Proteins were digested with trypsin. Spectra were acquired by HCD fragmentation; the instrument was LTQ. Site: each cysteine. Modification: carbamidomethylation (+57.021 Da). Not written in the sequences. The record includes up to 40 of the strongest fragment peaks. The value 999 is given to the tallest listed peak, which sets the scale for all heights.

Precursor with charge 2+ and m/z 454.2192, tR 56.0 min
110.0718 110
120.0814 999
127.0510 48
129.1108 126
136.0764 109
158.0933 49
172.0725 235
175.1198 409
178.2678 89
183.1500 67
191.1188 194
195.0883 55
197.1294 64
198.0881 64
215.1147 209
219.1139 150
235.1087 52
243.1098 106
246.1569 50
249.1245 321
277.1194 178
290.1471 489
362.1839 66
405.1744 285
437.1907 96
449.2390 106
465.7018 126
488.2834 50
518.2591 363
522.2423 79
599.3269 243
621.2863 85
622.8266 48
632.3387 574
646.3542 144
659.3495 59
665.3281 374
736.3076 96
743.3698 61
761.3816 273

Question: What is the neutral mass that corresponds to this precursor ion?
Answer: 906.424 Da, where the mass equals 2 times (m/z − 1.00728).

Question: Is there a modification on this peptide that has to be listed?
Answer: Yes, record deamidation on N7.

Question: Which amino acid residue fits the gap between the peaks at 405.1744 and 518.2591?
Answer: The gap is 113.0847, which matches leucine or isoleucine (L/I), residue mass 113.0841.

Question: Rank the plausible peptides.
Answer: {"GGGAFIN(deam)DR": "85%", "GGGAFLN(deam)DR": "15%"}
The sequence fits with Ile and with Leu.

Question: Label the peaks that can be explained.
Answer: 120.0814 (imm. F) | 290.1471 (y2) | 175.1198 (y1) | 665.3281 (y5) | 518.2591 (y4) | 405.1744 (y3) | 172.0725 (b3) | 215.1147 (a4) | 191.1188 (internal AF-CO) | 219.1139 (internal AF) | 243.1098 (b4) | 158.0933 (y1-NH3)

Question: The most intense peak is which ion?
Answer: The signal at m/z 120.0814 corresponds to imm. F, namely the immonium ion of phenylalanine.

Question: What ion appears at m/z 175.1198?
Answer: m/z 175.1198 = y1; the last residue (R), charge 1+.

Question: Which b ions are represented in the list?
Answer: b3 and b4.